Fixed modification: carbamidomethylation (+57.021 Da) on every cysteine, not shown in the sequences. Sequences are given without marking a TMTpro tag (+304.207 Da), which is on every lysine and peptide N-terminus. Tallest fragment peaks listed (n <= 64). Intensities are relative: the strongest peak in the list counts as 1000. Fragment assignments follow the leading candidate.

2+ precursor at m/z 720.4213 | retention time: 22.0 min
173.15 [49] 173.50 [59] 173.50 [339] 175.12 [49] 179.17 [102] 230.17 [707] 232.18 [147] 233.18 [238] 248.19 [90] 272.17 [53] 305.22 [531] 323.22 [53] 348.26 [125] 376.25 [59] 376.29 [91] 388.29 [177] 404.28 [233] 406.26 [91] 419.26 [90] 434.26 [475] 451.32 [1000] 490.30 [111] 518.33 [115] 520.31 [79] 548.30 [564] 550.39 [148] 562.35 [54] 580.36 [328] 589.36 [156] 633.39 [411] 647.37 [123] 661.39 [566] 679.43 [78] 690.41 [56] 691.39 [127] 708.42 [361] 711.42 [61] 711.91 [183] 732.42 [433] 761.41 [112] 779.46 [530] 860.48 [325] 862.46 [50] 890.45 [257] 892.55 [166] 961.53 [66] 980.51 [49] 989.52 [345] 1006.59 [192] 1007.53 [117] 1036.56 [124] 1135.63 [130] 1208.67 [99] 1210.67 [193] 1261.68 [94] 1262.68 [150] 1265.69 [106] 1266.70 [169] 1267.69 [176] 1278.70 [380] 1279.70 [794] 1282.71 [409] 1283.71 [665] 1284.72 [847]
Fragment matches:
451.32: y1 +K
580.36: y2 +E
708.42: y3 +Q
779.46: y4 +A
892.55: y5 +I
1006.59: y6 +N
434.26: b1 +E
548.30: b2 +N
661.39: b3 +I
732.42: b4 +A
860.48: b5 +Q
989.52: b6 +E
562.35: y2-H2O
690.41: y3-H2O
691.39: y3-NH3
406.26: a1
520.31: a2
633.39: a3
961.53: a6
711.42: prec-H2O²⁺
711.91: prec-NH3²⁺
305.22: cleaved tag
Shortlist:
  ENIAQEK, probability 0.99
PTMs: only the fixed ones; Mass error: +0.2 ppm; Protein match: Sushi domain containing 5 (Predicted) (Susd5, A6I3N1); Residues: 254-260; Protein's organism: Rattus norvegicus; Stretches of unproven order: none

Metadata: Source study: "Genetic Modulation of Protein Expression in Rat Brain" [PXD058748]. Sample origin: Rattus norvegicus. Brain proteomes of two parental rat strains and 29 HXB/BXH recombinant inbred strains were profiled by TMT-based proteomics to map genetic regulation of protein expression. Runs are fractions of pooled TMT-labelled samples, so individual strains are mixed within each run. Proteolysis was carried out with trypsin. Precursors were fragmented using HCD; instrument: Orbitrap Fusion.